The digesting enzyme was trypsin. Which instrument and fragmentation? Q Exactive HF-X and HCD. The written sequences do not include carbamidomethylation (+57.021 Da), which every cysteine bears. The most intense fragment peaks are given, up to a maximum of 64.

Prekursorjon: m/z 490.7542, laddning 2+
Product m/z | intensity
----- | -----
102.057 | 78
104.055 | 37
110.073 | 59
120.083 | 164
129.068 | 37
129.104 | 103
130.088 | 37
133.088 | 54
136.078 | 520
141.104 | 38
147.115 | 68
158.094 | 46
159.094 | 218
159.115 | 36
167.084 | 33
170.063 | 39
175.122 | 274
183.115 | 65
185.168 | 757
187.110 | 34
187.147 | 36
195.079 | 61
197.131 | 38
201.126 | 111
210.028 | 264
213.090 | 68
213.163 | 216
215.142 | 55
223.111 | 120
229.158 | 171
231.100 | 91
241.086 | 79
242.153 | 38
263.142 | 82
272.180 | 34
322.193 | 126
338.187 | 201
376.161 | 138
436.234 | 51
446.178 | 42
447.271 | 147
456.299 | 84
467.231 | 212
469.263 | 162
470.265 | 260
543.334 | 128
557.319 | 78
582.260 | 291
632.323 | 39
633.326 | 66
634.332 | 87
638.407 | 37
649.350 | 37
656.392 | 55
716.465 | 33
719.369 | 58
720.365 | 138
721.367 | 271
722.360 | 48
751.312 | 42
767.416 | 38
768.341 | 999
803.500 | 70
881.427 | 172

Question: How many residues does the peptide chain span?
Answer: A total of 7 residues.

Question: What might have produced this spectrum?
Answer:
1. VLWDEYR (prob. 0.99)

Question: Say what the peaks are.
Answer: y1 +R at 175.122; y2 +Y at 338.187; y3 +E at 467.231; y4 +D at 582.260; y5 +W at 768.341; y6 +L at 881.427; b2 +VL at 213.163; y1-NH3 at 158.094; y5-NH3 at 751.312; y5-NH3++ at 376.161; a2 at 185.168; imm E at 102.057; imm Y at 136.078; imm W at 159.094

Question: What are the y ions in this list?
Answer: y1, y2, y3, y4, y5 and y6.

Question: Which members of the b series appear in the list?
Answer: b2.

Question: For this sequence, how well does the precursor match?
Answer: The computed m/z is 490.7454; the error is therefore +17.8 ppm.

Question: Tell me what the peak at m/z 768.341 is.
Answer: The peak at m/z 768.341 is assigned to y5, which represents the last 5 residues (WDEYR), charge 1+.